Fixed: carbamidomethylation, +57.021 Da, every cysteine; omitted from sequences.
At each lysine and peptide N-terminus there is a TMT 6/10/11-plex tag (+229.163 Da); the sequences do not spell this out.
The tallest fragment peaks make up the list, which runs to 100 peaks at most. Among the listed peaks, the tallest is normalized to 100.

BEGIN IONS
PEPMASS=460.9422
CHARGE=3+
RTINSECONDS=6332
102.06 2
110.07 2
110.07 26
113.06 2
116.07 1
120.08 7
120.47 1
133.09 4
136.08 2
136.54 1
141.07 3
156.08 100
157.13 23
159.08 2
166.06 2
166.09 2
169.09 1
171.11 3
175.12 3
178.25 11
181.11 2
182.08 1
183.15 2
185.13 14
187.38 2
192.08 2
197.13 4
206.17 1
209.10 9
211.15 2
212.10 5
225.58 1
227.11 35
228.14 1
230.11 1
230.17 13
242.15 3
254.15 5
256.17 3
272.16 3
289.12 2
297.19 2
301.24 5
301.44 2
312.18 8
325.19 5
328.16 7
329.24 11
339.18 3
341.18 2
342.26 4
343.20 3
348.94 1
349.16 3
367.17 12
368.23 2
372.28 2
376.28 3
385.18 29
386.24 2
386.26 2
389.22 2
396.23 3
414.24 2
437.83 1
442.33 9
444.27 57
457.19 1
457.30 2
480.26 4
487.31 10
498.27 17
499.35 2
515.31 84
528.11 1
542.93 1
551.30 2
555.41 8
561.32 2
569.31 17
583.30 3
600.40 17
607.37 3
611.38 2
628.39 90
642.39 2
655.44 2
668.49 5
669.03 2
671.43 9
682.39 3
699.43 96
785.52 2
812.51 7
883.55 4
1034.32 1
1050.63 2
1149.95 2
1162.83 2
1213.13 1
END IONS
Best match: VDALAIAIGTAH, very strong, 99%
Modified residues: only the fixed ones
Elemental formula: C59[13C]4H106N15[15N]O18
Calculated mass: 1379.7976 Da
Precursor error: +5.2 ppm
Explained intensity: 81%
Cleavages seen: 11 of 11
Protein: Fructose-1,6-bisphosphate aldolase, class II (Dhaf_4839, B8FZ82)
Location: 169-180
Neutral mass: 1379.805 Da
Cleavage: one end was not made by the enzyme
Stretches of unproven order: none
Labelled peaks:
110.07	imm H
141.07	internal GT-H2O
156.08	y1
157.13	internal AL-CO
159.08	internal GT
171.11	internal IG
185.13	internal AL
209.10	y2-H2O
212.10	internal GTA-H2O
227.11	y2
230.11	internal GTA
230.17	intact tag
242.15	internal AIG
254.15	internal IGT-H2O
256.17	internal ALA
272.16	internal IGT
301.24	a1
328.16	y3
329.24	b1
343.20	internal AIGT
367.17	y4-H2O
385.18	y4
444.27	b2
480.26	y5-H2O
487.31	a3
498.27	y5
515.31	b3
551.30	y6-H2O
569.31	y6
600.40	a4
628.39	b4
671.43	a5
682.39	y7
699.43	b5
812.51	b6
883.55	b7

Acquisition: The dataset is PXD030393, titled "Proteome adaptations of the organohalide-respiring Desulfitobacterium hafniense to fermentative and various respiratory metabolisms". Taxon: Desulfitobacterium hafniense DCB-2. Conditions of this sample: strain: DCB-2; material: cells; extract: OFF-Gel peptide fraction; fraction: 05. Proteolytic enzyme: trypsin. Spectra were acquired by HCD fragmentation; the instrument was Orbitrap Fusion Lumos.